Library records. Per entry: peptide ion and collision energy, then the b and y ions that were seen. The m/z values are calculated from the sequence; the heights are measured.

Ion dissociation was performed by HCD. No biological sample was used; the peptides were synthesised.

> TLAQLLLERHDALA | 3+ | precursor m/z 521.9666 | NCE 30
203.139 : 60 y2; 215.139 : 340 b2; 286.176 : 20 b3; 414.235 : 20 b4; 519.291 : 60 y9++; 526.262 : 30 y5; 527.319 : 20 b5; 575.833 : 130 y10++; 639.862 : 150 y11++; 645.862 : 50 b11++
675.380 : 999 y12++; 681.380 : 90 b12++; 682.363 : 70 y6; 731.922 : 100 y13++; 811.406 : 90 y7; 924.490 : 140 y8; 1037.574 : 120 y9; 1150.658 : 110 y10

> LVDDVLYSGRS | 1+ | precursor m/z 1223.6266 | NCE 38
213.160 : 450 b2; 262.151 : 50 y2; 319.172 : 130 y3; 328.187 : 330 b3; 406.204 : 110 y4; 443.214 : 999 b4; 542.282 : 260 b5; 569.268 : 80 y5; 655.366 : 30 b6; 682.352 : 80 y6
781.420 : 579 y7; 896.447 : 330 y8; 1011.474 : 30 y9; 1118.584 : 80 b10

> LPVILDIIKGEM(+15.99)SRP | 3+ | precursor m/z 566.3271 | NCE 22
116.071 : 28 y1; 211.144 : 250 b2; 310.213 : 222 b3; 410.703 : 83 y7++; 423.297 : 111 b4; 467.245 : 55 y8++; 523.787 : 166 y9++; 581.300 : 222 y10++; 637.842 : 500 y11++; 651.408 : 55 b6
692.303 : 55 y6; 694.384 : 555 y12++; 743.919 : 999 y13++; 764.492 : 55 b7; 792.445 : 500 y14++

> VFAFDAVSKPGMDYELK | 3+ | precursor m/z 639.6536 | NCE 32
147.113 : 190 y1; 247.144 : 719 b2; 260.197 : 250 y2; 318.181 : 210 b3; 389.239 : 40 y3; 476.726 : 60 y8++; 540.773 : 30 y9++; 552.303 : 160 y4; 584.289 : 70 y10++; 633.824 : 80 y11++
651.314 : 30 b6; 667.330 : 40 y5; 669.342 : 160 y12++; 726.856 : 220 y13++; 798.370 : 10 y6; 800.390 : 240 y14++; 835.908 : 470 y15++; 837.414 : 80 b8; 909.443 : 160 y16++; 952.444 : 999 y8
1080.539 : 100 y9; 1167.571 : 350 y10; 1266.640 : 80 y11; 1337.677 : 40 y12; 1452.704 : 30 y13

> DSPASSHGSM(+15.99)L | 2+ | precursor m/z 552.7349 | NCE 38
132.102 : 223 y1; 203.066 : 505 b2; 279.137 : 376 y2; 300.119 : 59 b3; 366.169 : 82 y3; 370.154 : 24 b8++; 371.156 : 82 b4; 423.191 : 118 y4; 451.705 : 999 y9++; 560.250 : 423 y5
647.282 : 247 y6; 682.279 : 24 b7; 734.314 : 835 y7; 805.351 : 976 y8; 826.333 : 71 b9; 902.404 : 435 y9; 973.368 : 24 b10

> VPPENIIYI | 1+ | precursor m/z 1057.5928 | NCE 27
197.128 : 120 b2; 294.181 : 40 b3; 423.224 : 40 b4; 537.267 : 160 b5; 650.351 : 809 b6; 763.435 : 999 b7; 861.472 : 90 y7; 926.498 : 460 b8; 958.524 : 819 y8

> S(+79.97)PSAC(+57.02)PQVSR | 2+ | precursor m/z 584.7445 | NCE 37
175.119 : 130 y1; 262.151 : 90 y2; 265.058 : 90 b2; 293.669 : 70 y5++; 352.090 : 20 b3; 361.219 : 50 y3; 373.684 : 60 y6++; 423.128 : 10 b4; 489.278 : 50 y4; 501.245 : 30 y9++
586.331 : 999 y5; 746.361 : 430 y6; 817.398 : 490 y7; 904.431 : 170 y8; 1001.483 : 10 y9

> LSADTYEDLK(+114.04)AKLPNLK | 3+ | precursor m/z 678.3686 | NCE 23
147.113 : 20 y1; 201.123 : 460 b2; 272.160 : 20 b3; 387.187 : 110 b4; 392.258 : 10 y7++; 471.293 : 70 y4; 488.235 : 60 b5; 513.327 : 30 y8++; 569.869 : 60 y9++; 584.377 : 30 y5
627.382 : 60 y10++; 651.298 : 20 b6; 661.317 : 10 b11++; 691.904 : 190 y11++; 712.472 : 20 y6; 773.435 : 360 y12++; 781.907 : 10 b13++; 783.509 : 40 y7; 823.959 : 350 y13++; 881.473 : 460 y14++
887.455 : 20 b15++; 895.368 : 20 b8; 916.991 : 999 y15++; 943.997 : 20 b16++; 960.507 : 659 y16++

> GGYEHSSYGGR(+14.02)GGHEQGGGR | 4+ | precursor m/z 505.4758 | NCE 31
115.050 : 50 b2; 175.119 : 20 y1; 232.140 : 40 y2; 237.625 : 30 y5++; 278.114 : 200 b3; 289.162 : 100 y3; 302.146 : 40 y6++; 346.183 : 789 y4; 370.675 : 10 y7++; 380.187 : 40 y12+++
407.156 : 50 b4; 427.187 : 60 b13+++; 427.697 : 50 y9++; 434.541 : 90 y13+++; 463.552 : 420 y14+++; 472.873 : 120 b14+++; 474.242 : 420 y5; 492.563 : 729 y15+++; 515.887 : 160 b15+++; 538.249 : 999 y16+++
541.266 : 30 y11++; 544.215 : 170 b5; 558.573 : 180 b16+++; 569.777 : 270 y12++; 577.580 : 30 b17+++; 581.263 : 210 y17+++; 603.284 : 160 y6; 631.247 : 60 b6; 635.618 : 90 y18+++; 640.276 : 100 b13++
651.308 : 170 y13++; 694.824 : 509 y14++; 708.806 : 500 b14++; 718.279 : 30 b7; 738.340 : 509 y15++; 773.327 : 130 b15++; 806.870 : 30 y16++

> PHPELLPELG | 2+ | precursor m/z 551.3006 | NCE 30
189.123 : 330 y2; 235.119 : 150 b2; 344.195 : 20 b6++; 392.721 : 100 b7++; 415.219 : 330 y4; 457.243 : 110 b8++; 461.214 : 60 b4; 513.785 : 20 b9++; 528.303 : 30 y5; 574.298 : 180 b5
687.382 : 919 b6; 784.435 : 20 b7; 867.482 : 20 y8; 913.478 : 999 b8

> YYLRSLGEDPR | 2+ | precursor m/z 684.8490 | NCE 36
175.119 : 170 y1; 272.172 : 999 y2; 327.134 : 40 b2; 596.319 : 20 b4; 982.499 : 50 b8; 1097.526 : 509 b9

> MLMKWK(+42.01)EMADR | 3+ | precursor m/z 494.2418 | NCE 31
175.119 : 230 y1; 245.132 : 210 b2; 290.146 : 50 y2; 361.183 : 160 y3; 396.189 : 10 y6++; 489.229 : 130 y7++; 492.223 : 270 y4; 553.277 : 729 y8++; 618.797 : 969 y9++; 621.266 : 380 y5
675.339 : 490 y10++; 690.347 : 10 b5; 791.372 : 480 y6; 977.451 : 999 y7; 989.495 : 10 b7; 1105.546 : 140 y8